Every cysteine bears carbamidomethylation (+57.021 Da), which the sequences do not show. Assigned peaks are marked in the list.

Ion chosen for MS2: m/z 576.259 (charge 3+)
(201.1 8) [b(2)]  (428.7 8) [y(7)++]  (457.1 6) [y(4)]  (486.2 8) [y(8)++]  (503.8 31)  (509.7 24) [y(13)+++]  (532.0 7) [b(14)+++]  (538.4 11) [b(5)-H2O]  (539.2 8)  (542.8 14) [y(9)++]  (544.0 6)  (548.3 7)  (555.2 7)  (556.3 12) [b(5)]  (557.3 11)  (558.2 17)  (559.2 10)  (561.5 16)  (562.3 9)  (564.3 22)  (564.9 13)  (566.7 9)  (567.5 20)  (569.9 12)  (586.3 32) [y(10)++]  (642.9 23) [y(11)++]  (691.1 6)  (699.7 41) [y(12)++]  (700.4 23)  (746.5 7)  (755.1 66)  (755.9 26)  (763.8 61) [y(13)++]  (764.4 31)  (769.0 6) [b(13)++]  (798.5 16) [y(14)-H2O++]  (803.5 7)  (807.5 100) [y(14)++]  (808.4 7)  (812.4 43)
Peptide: LSQNLSLDHFDEHGD (0.99)
Modified residues: none
Formula: C73H107N21O28
Theoretical neutral mass: 1725.7594 Da
Cleavages seen: 11 of 14
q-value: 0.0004
Measured neutral mass: 1725.755 Da
Residues whose order the peaks leave open: H9-D11, E12-H13

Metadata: Synthetic tryptic peptides representing human proteins were made in pools of about 1,000 peptides and measured by LC-MS/MS. Runs differ by peptide pool and by fragmentation method (HCD, CID, ETD, EThCD), to build a spectral library for deep-learning spectrum prediction. The sample: run type: standard; material: synthetic tryptic peptide pool. Peptides were fragmented with CID and the spectra were recorded on Orbitrap Fusion ETD. The fragment scans are low resolution (about ±0.5 m/z). These are synthetic peptides, not a digest.